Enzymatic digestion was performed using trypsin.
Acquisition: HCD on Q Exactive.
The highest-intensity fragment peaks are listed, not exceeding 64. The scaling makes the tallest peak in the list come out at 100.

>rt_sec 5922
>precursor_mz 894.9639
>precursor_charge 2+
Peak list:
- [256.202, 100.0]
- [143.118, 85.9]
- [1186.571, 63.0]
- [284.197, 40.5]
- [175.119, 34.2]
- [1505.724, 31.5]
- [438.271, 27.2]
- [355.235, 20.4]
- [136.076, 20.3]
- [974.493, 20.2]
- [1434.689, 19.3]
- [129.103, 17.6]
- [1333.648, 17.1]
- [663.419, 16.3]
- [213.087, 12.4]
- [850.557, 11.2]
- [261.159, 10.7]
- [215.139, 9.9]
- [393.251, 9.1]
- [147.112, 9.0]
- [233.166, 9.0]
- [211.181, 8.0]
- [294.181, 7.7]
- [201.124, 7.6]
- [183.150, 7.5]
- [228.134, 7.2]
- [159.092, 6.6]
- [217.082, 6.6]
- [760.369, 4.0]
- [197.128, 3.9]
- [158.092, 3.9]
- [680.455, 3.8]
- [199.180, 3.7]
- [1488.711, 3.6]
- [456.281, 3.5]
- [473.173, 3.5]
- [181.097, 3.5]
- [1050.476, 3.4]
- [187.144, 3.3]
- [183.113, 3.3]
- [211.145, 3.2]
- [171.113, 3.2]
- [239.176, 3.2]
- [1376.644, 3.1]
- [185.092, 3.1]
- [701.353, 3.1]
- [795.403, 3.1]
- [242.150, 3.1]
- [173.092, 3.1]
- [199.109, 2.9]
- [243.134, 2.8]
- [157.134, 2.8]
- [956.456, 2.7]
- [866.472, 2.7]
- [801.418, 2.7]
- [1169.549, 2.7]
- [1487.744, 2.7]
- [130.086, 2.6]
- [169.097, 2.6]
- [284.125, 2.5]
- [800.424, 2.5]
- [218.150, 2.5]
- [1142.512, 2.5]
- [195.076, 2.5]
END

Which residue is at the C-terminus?
That is arginine (R).

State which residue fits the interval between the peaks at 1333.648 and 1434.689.
gap=101.041; residue=threonine (T); residue mass=101.048

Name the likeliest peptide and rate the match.
1) [+57.0215]-LIATFPDTLTYSAYR - 85%

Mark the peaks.
  136.076 Y immonium
  143.118 a1
  158.092 y1-17
  171.113 b1
  173.092 internal AT
  175.119 y1
  185.092 internal PD-28
  187.144 internal TL-28
  197.128 internal TL-18
  213.087 internal PD
  215.139 internal TL
  217.082 internal DT
  256.202 a2
  284.197 b2
  355.235 b3
  438.271 b4-18
  456.281 b4
  760.369 y6
  974.493 y8
  1169.549 y10-17
  1186.571 y10
  1333.648 y11
  1434.689 y12
  1488.711 y13-17
  1505.724 y13

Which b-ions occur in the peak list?
b1, b2, b3 and b4.

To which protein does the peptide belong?
Integrin alpha-6 (ITGA6, P23229), residues 739 to 753.

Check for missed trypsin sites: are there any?
Count: 0.

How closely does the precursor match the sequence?
theoretical_mz=894.9620; error=+2.1 ppm.